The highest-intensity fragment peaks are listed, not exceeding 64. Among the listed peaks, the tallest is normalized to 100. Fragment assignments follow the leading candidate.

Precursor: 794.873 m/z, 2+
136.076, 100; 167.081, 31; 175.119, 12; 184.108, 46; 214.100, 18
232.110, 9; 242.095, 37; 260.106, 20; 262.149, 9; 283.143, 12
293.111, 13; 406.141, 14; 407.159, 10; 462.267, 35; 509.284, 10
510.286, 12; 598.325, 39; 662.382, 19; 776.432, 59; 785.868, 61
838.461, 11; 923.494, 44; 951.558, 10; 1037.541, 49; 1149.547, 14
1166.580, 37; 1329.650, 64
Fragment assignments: y_1 +R (175.119); y_2 +S (262.149); y_4 +SL (462.267); y_6 +SL (662.382); y_7 +N (776.432); y_8 +F (923.494); y_9 +N (1037.541); y_10 +E (1166.580); y_11 +Y (1329.650); b_2 +QM (260.106); y_10-NH3 (1149.547); b_2-H2O (242.095); b_3-NH3 (406.141); a_2 (232.110); precursor-H2O²⁺ (785.868); YE internal (293.111); YEN internal (407.159); Imm-Y (136.076)
Proposed sequence: QMYENFNSLSLSR
Probability correct: 0.99
Runners-up: none in contention
PTMs: none
Molecular formula: C68H105N19O23S
Calculated monoisotopic mass: 1587.7351 Da
Share of listed intensity explained: 76%
Bonds covered: 9 of 12
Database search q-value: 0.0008
Protein match: ATP-dependent RNA helicase DRS1 (DRS1, P32892)
Taxon: Saccharomyces cerevisiae
Neutral mass: 1587.731 Da

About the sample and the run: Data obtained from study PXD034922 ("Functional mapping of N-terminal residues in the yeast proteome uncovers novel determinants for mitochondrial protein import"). Sample origin: Saccharomyces cerevisiae. Sample details: strain: BY4741; material: cells; genotype: ARD1-protein A tagged; treatment: bait Ard1p (NatA); extract: IgG affinity purification of translating ribosomes (sel-TRAP). Digestion of the proteins employed trypsin. The fragmentation method was HCD, and the measurements were made on Q Exactive.